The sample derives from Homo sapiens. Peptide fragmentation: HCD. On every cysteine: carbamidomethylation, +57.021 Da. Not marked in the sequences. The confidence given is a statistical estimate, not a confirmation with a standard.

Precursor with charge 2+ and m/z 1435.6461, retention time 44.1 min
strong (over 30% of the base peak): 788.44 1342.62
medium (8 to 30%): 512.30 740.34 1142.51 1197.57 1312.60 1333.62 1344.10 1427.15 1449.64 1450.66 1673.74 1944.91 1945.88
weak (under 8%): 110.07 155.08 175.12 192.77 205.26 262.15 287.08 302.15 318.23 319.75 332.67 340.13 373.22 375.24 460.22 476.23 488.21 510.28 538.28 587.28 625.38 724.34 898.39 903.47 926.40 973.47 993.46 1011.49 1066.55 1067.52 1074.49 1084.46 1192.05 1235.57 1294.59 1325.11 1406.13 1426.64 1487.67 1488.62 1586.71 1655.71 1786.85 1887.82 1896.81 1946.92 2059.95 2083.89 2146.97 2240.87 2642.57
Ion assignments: y1+ (175.12) | y2+ (262.15) | y3+ (375.24) | y4+ (512.30) | y5+ (625.38) | y6+ (788.44) | y7+ (903.47) | y8+ (1066.55) | y10+ (1312.60) | y11+ (1449.64) | y12+ (1586.71) | y14+ (1786.85) | y16+ (1944.91) | y17+ (2059.95) | y18+ (2146.97) | y19++ (1142.51) | y20++ (1192.05) | y23++ (1342.62) | b5+ (488.21) | b6+ (587.28) | b7+ (724.34) | b9+ (926.40) | b11+ (1084.46) | b12+ (1197.57) | b16+ (1673.74) | y10-H2O+ (1294.59) | y23-H2O++ (1333.62) | b16-H2O+ (1655.71) | parent-H2O++ (1426.64) | parent-NH3++ (1427.15) | internal PG (155.08) | internal PGF (302.15) | internal HSD (340.13) | internal PGFVH (538.28) | immonium H (110.07)
ID: ADPGFVHSDGTISHHDMYDYLHLSR 99%
Modifications: none | Calculated mass: 2869.2878 Da | Bonds covered: 20 of 24 | Protein: Platelet-activating factor acetylhydrolase IB subunit alpha1 (PAFAH1B3, Q15102) | Measured neutral mass: 2869.278 Da | Order not fixed by the main ion series: A1-D2, P3-F5, G10-T11